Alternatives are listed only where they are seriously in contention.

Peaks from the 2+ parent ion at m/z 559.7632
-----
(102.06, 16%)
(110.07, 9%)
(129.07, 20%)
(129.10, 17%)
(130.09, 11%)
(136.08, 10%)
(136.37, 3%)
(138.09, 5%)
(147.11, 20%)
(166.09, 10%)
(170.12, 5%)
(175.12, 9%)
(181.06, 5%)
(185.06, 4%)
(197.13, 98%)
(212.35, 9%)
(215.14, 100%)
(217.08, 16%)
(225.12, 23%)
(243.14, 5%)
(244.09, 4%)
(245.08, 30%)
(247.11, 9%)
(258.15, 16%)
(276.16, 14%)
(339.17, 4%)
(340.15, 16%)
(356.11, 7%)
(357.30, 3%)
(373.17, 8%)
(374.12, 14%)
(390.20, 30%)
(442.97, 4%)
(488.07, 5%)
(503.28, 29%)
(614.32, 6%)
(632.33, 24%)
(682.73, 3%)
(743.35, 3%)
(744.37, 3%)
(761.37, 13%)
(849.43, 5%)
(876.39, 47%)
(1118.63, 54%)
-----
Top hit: EIDEELNEK (very strong)
Mass error: -1.8 ppm; Share of listed intensity explained: 63%; Backbone bonds with an ion: 7 of 8; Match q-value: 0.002; Protein match: Polyribonucleotide nucleotidyltransferase (pnp, P50849); Location: 237-245; Organism: Bacillus subtilis; Precursor neutral mass: 1117.512 Da
Labelled peaks:
102.06 → a1
129.10 → y1-H2O
130.09 → y1-NH3
147.11 → y1
215.14 → a2
217.08 → internal-DE-CO
225.12 → b2-H2O
243.14 → b2
244.09 → internal-NE
245.08 → internal-DE
258.15 → y2-H2O
276.16 → y2
340.15 → b3-H2O
356.11 → internal-DEE-H2O
373.17 → y3-NH3
374.12 → internal-DEE
390.20 → y3
503.28 → y4
614.32 → y5-H2O
632.33 → y5
761.37 → y6
876.39 → y7

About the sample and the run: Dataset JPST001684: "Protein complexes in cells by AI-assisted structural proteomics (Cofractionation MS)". Taxonomy: Bacillus subtilis subsp. subtilis str. 168. Conditions of this sample: strain: 168. Peptides were generated by digestion with trypsin. The peptides were measured on Q Exactive.